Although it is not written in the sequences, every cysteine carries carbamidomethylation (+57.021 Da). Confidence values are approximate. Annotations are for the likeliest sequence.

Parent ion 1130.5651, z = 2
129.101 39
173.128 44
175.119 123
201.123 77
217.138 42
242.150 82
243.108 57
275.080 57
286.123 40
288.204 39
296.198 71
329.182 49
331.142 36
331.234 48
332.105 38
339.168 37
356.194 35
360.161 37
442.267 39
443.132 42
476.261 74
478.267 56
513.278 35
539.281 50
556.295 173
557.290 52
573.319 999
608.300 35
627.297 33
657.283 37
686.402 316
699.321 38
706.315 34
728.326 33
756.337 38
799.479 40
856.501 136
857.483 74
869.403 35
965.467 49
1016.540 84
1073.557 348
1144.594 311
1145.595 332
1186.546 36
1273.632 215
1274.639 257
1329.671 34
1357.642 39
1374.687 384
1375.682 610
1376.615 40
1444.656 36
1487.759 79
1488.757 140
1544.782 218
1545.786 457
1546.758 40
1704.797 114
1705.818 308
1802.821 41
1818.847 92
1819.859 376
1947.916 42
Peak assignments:
mz,ion
173.13,a2
175.12,y1
201.12,b2
242.15,int LQ
243.11,int QN
275.08,int NC
286.12,int PGM
288.20,y2
296.20,b3-H2O
329.18,int SLQ
331.14,int CGL
356.19,int LQN
442.27,b4
476.26,y4
539.28,b5-NH3
556.30,y5-NH3
573.32,y5
686.40,y6
699.32,b6-NH3
756.34,b7-NH3
799.48,y7
856.50,y8
869.40,b8-NH3
965.47,y18-NH3++
1016.54,y9
1073.56,y10
1144.59,y11
1145.60,y11 13C
1273.63,y12
1274.64,y12 13C
1357.64,y13-NH3
1374.69,y13
1375.68,y13 13C
1487.76,y14
1488.76,y14 13C
1544.78,y15
1704.80,y16
1818.85,y17
Candidate peptides:
- LSLQNCGLTEAGCGILPGMLR | 99%
Modified residues: only the fixed ones
Molecular formula: C94H162N28O30S3
Monoisotopic mass: 2259.1174 Da
Explained intensity: 74%
Source protein: Ribonuclease inhibitor (Rnh1, Q91VI7)
Species: Mus musculus
Precursor neutral mass: 2259.116 Da
Residues the ladder does not order: L1-S2, L3-Q4, G18-M19

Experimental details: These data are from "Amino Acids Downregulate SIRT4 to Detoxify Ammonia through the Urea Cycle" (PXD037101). Sample species: Mus musculus. The proteins underwent trypsin digestion. Fragment spectra were generated by HCD and measured on Orbitrap Fusion Lumos.